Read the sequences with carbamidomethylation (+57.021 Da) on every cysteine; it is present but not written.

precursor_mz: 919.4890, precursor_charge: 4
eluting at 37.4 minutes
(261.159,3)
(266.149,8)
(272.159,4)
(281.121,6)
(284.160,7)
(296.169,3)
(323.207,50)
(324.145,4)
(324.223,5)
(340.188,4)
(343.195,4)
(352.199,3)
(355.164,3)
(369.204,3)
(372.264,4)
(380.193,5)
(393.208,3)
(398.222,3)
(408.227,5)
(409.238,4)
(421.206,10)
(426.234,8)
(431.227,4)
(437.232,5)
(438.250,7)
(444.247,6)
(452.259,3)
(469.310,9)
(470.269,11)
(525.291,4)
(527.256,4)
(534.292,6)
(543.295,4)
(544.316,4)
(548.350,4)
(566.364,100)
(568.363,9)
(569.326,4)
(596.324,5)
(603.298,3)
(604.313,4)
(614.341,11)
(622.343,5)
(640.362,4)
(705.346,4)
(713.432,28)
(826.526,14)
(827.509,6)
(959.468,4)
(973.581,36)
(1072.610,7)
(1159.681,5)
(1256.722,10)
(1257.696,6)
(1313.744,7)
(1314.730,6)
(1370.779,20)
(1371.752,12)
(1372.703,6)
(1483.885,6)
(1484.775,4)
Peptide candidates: no peptide assigned
Measured neutral mass: 3673.927 Da

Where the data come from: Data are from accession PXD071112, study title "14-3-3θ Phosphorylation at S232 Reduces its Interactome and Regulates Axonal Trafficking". Organism(s): Mus musculus. Recorded for this sample: material: cerebral cortex; genotype: 14-3-3θ S232A knock-in; sex: female; time: 3 months of age; extract: anti-14-3-3θ immunoprecipitation. Proteolysis: trypsin. Which instrument and fragmentation? LTQ Orbitrap Velos and HCD.